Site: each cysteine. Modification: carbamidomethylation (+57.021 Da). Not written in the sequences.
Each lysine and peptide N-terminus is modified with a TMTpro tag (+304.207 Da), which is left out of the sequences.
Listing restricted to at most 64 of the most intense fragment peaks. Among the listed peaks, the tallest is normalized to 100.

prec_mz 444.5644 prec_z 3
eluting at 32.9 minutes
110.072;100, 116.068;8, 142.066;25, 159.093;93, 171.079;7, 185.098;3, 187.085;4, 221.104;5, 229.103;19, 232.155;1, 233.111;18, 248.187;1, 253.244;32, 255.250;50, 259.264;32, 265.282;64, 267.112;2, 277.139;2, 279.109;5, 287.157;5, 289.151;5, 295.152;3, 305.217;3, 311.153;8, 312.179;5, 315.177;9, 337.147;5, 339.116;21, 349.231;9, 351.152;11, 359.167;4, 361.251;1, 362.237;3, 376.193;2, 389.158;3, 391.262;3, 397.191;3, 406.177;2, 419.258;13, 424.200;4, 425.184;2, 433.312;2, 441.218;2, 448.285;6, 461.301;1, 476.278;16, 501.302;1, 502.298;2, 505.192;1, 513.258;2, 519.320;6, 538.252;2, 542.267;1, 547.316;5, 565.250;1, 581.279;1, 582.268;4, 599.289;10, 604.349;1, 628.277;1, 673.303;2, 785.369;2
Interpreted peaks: 312.179 [y2], 441.218 [y3], 542.267 [y4], 599.289 [y5], 785.369 [y6], 419.258 [b1], 476.278 [b2], 547.316 [b3], 295.152 [y2-NH3], 581.279 [y5-H2O], 582.268 [y5-NH3], 391.262 [a1], 448.285 [a2], 519.320 [a3], 110.072 [H immonium], 159.093 [W immonium], 305.217 [intact tag]
Proposed peptides:
* NGAWGTEHR (0.95)
Molecular formula: C51[13C]7H87N17[15N]2O17; Monoisotopic mass: 1330.6703 Da; Intensity explained: 41%; Backbone bonds with an ion: 7 of 8; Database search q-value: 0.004; Neutral mass: 1330.671 Da

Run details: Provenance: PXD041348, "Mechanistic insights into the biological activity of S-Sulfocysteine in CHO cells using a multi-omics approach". Biological source: Cricetulus griseus. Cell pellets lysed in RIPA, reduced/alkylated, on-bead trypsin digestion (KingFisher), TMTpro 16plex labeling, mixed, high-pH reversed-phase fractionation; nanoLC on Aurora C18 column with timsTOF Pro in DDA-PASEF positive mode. Sample conditions: run type: fraction series; strain: CHO-K1 GS; material: cells; extract: tryptic peptides, high pH reversed-phase fraction; fraction: fraction 2. Proteins were cut into peptides with trypsin. Note that the instrument was timsTOF Pro.